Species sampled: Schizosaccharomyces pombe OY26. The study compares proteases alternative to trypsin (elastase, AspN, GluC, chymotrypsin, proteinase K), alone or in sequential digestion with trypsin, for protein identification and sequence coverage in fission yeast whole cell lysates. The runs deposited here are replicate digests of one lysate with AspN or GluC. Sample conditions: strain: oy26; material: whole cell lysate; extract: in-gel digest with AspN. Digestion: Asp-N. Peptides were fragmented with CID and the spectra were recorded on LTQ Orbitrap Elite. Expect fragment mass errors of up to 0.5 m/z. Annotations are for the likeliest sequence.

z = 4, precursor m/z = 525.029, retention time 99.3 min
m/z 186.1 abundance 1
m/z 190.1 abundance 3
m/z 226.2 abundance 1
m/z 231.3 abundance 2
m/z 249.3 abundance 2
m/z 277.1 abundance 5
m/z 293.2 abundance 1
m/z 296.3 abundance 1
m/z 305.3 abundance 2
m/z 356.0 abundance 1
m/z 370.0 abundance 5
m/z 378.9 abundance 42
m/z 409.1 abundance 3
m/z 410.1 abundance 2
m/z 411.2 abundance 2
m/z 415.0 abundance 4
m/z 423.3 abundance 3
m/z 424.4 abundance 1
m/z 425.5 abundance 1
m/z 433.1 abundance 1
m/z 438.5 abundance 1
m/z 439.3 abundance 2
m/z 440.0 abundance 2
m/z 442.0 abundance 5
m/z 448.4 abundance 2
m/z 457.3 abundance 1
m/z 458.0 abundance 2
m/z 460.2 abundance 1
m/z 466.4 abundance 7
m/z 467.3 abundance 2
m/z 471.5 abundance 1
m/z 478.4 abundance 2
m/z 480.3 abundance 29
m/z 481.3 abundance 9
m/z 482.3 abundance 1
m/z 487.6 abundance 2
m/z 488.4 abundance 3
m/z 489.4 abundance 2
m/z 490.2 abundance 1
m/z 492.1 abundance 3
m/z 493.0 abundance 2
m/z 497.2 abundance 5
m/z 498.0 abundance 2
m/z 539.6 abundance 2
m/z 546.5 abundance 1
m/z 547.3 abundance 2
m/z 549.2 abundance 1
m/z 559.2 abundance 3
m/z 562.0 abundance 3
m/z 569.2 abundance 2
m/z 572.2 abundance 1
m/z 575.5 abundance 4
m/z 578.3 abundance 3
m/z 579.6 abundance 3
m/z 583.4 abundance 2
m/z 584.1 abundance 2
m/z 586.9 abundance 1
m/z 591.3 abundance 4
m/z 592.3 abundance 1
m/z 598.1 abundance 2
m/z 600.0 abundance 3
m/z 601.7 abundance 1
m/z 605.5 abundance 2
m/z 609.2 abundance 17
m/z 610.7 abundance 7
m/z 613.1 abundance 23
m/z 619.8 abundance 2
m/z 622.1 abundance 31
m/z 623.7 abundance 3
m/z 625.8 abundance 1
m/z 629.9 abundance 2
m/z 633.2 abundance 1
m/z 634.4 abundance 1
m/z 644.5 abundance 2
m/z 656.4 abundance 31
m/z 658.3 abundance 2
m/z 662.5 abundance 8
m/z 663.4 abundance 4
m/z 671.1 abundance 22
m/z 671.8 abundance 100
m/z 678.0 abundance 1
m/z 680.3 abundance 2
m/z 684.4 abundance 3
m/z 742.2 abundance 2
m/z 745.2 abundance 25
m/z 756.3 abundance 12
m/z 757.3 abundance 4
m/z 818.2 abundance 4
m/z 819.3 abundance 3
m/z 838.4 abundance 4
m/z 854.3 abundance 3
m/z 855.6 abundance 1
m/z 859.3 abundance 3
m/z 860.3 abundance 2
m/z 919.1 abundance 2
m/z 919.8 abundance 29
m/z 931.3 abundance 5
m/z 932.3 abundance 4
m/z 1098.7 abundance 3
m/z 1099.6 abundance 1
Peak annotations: y3+ at 423.3, y4+ at 480.3, y5+ at 609.2, y6+ at 756.3, y6++ at 378.9, b4+ at 488.4, b6+ at 684.4, b11++ at 622.1, b12++ at 671.8, b13++ at 745.2, b16++ at 919.8, y5-H2O+ at 591.3, b12-H2O++ at 662.5, b17+++ or a6+ at 656.4, y4+ M+1 at 481.3, y5-H2O+ M+1 at 592.3, y6+ M+1 at 757.3
Leading candidate: DKPFPVKLDDSVFEGYKI [very high]
PTMs: none; Calculated mass: 2096.0830 Da; Intensity explained: 59%; Cleavages seen: 8 of 17; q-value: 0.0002; Source protein: Pyruvate dehydrogenase E1 component subunit alpha, mitochondrial (pda1, Q10489); Position in protein: 47-64; Residues the ladder does not order: D1-F4, P5-V6, K7-S11, K17-I18